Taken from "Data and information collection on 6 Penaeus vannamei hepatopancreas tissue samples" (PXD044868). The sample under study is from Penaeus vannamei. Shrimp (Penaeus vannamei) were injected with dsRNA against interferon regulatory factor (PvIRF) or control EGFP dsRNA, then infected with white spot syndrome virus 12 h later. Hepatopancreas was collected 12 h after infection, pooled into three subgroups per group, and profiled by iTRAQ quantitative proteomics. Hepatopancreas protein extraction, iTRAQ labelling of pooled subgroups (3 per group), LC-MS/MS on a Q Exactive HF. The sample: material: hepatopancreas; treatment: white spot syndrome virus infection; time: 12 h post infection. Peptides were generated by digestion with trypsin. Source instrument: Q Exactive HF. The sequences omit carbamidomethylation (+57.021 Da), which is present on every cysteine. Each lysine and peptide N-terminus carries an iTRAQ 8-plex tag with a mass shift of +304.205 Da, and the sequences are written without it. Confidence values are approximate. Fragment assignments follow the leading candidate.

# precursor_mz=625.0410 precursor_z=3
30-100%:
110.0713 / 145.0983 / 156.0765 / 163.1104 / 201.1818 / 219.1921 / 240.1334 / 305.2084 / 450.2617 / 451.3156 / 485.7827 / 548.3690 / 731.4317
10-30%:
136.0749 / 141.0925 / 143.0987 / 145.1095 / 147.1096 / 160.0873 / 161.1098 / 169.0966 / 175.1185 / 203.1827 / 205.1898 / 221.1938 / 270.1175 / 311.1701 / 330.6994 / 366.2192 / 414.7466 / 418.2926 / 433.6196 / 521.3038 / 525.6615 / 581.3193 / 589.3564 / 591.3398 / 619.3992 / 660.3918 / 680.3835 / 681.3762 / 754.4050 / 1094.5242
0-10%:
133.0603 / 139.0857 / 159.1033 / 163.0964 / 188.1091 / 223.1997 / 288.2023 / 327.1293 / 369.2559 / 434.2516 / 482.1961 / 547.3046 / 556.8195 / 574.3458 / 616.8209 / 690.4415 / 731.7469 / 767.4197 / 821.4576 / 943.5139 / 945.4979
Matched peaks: whole tag (305.2084), y1 (451.3156), y2 (548.3690), b4 (589.3564), y3 (619.3992), b5 (660.3918), y4 (690.4415), b6 (731.4317)
Matches:
1. AAAAAAPAAAAAAAPK | 90%
Formula: C69[13C]14H141N23[15N]2O23 | Monoisotopic mass: 1872.1043 Da | Mass error: -1.6 ppm | Cleavages seen: 7 of 15 | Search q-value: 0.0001 | From protein: 60S acidic ribosomal protein P0 (C7M84_022653, A0A3R7T0I1) | Protein positions: 278-293 | Species: Penaeus vannamei